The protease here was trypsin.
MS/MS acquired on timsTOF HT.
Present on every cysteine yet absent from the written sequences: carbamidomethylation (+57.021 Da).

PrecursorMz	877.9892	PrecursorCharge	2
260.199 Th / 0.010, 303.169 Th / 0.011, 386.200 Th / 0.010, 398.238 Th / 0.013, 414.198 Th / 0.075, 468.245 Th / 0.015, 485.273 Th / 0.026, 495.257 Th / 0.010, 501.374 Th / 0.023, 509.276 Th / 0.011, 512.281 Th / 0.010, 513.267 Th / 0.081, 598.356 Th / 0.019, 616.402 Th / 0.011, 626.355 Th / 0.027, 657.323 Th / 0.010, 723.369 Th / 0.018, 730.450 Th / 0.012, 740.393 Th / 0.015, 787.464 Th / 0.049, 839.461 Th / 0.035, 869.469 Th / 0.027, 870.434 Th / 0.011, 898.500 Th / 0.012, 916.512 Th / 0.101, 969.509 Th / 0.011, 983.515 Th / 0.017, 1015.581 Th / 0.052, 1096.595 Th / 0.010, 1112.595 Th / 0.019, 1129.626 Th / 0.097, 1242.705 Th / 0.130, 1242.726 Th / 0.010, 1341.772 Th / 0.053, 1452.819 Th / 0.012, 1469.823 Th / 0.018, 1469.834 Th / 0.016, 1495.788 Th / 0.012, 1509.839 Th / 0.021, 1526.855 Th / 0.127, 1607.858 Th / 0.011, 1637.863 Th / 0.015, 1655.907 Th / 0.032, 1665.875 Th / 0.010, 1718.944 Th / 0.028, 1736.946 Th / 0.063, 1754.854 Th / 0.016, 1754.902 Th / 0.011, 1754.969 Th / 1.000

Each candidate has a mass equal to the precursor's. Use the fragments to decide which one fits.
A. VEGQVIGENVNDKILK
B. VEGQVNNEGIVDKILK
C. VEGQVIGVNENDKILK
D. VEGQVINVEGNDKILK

The answer is VEGQVINVEGNDKILK, option D. Compare the matched b and y ions: 14 for A, 11 for B, 14 for C and 19 for D.

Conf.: 0.99
Peaks accounted for: 260.20 = y2 | 398.24 = int GQVI | 414.20 = b4 | 485.27 = a5 | 495.26 = b5-18 | 501.37 = y4 | 513.27 = b5 | 598.36 = a6 | 616.40 = y5 | 626.36 = b6 | 723.37 = b7-17 | 730.45 = y6 | 740.39 = b7 | 787.46 = y7 | 839.46 = b8 | 869.47 = precursor-17^2 | 898.50 = y8-18 | 916.51 = y8 | 1015.58 = y9 | 1112.60 = y10-17 | 1129.63 = y10 | 1242.71 = y11 | 1341.77 = y12 | 1452.82 = y13-17 | 1469.83 = y13 | 1495.79 = b14 | 1509.84 = y14-17 | 1526.86 = y14 | 1655.91 = y15 | 1754.97 = precursor